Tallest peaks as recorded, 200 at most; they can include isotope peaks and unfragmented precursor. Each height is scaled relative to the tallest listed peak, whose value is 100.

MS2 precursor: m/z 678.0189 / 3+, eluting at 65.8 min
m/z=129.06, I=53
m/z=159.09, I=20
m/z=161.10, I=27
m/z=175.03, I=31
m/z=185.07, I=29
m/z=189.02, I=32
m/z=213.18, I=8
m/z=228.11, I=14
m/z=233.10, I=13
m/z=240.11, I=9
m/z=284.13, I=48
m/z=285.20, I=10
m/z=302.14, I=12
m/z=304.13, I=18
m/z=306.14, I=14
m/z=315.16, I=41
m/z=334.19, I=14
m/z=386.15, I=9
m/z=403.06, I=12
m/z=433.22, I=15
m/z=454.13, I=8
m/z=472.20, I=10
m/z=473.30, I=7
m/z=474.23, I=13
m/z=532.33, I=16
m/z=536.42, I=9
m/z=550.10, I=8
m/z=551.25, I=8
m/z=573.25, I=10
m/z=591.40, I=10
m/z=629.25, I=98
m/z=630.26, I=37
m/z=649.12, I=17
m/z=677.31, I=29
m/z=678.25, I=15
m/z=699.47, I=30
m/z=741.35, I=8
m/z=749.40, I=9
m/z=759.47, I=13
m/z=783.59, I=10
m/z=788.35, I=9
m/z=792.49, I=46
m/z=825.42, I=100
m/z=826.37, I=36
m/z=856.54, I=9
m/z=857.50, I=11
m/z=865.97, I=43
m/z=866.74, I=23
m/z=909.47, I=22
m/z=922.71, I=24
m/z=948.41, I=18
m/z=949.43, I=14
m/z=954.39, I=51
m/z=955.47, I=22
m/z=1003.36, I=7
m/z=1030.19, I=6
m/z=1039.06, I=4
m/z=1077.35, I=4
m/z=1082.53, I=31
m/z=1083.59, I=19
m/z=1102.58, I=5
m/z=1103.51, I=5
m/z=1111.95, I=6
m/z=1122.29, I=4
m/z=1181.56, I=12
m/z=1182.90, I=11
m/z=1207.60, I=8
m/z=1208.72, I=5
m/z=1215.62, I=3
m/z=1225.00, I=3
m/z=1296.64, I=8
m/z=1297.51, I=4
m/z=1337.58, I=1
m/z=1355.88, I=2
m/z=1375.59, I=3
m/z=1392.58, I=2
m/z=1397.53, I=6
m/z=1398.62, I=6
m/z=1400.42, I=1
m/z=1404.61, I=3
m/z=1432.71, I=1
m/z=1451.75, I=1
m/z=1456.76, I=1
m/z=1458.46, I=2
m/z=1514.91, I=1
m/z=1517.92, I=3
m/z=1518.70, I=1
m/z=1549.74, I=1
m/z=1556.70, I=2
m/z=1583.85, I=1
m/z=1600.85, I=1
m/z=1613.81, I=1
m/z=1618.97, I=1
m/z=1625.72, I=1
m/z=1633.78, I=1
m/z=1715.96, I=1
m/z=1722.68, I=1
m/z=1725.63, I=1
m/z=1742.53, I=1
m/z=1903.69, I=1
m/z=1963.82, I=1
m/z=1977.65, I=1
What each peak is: {"159.09": "Imm-W", "161.10": "a2", "175.03": "y1", "189.02": "b2", "284.13": "b3-H2O", "302.14": "b3", "304.13": "y2", "315.16": "y5++", "433.22": "y3", "532.33": "y4", "591.40": "y10++", "629.25": "y5", "630.26": "y5 isotope", "649.12": "y11++", "699.47": "y12++", "792.49": "y13++", "825.42": "y7", "826.37": "y7 isotope", "865.97": "y14++", "922.71": "y15++", "954.39": "y8", "955.47": "y8 isotope", "1082.53": "y9", "1083.59": "y9 isotope", "1181.56": "y10", "1207.60": "b10", "1208.72": "b10 isotope", "1296.64": "y11", "1297.51": "y11 isotope", "1397.53": "y12", "1398.62": "y12 isotope"}
Candidate: TSIFWTDVKEPVPVEER, firm, 99%
PTMs: none | Calculated monoisotopic mass: 2031.0313 Da | Mass error: +1.8 ppm | Matched intensity: 62% | Bonds covered: 14 of 16 | Residues the ladder does not order: T1-S2, P11-V12

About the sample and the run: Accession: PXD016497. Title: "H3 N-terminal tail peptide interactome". Sample source (organism): Xenopus laevis. The sample: material: egg extract; extract: biotinylated H3.3 N-terminal tail peptide pull-down, streptavidin beads. Proteolysis was carried out with trypsin. MS instrument: Orbitrap Fusion | fragmentation: HCD. MS2 resolution: low (0.5 m/z tolerance).